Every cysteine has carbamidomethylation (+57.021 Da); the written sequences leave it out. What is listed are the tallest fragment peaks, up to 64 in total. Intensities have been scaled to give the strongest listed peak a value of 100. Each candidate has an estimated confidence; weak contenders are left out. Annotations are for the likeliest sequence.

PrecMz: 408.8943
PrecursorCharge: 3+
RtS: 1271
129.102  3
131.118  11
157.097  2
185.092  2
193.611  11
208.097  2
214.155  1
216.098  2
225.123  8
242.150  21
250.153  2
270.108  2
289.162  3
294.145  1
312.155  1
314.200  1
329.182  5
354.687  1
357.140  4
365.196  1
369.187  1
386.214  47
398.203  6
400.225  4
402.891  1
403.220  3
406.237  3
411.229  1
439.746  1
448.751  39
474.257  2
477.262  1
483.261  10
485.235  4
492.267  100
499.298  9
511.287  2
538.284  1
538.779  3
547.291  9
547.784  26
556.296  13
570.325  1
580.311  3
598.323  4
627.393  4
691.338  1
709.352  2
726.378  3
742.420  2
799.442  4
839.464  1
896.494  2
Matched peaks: 289.162 y3 +GGR | 386.214 y4 +P | 193.611 y4²⁺ | 499.298 y5 +L | 250.153 y5²⁺ | 627.393 y6 +K | 314.200 y6²⁺ | 742.420 y7 +D | 799.442 y8 +G | 400.225 y8²⁺ | 896.494 y9 +P | 448.751 y9²⁺ | 492.267 y10²⁺ +S | 556.296 y11²⁺ +Q | 242.150 b2 +LQ | 329.182 b3 +S | 483.261 b5 +PG | 726.378 b7 +DK | 839.464 b8 +L | 369.187 y4-NH3 | 439.746 y9-H2O²⁺ | 547.291 y11-H2O²⁺ | 547.784 y11-NH3²⁺ | 225.123 b2-NH3 | 312.155 b3-NH3 | 709.352 b7-NH3 | 354.687 b7-H2O²⁺ | 411.229 b8-H2O²⁺ | 214.155 a2 | 402.891 prec-H2O³⁺ | 403.220 prec-NH3³⁺ | 157.097 internal SP-CO | 185.092 internal SP | 216.098 internal QS | 270.108 internal PGD | 357.140 internal SPGD | 398.203 internal PGDK | 511.287 internal PGDKL
Proposed sequence: LQSPGDKLPGGR
Match confidence: 99%
Also possible: n/a
Modified residues: none | Error: -0.9 ppm | Cleavages seen: 9 of 11

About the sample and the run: Sample conditions: run type: standard. Fragmentation technique: HCD. Origin: chemical peptide synthesis.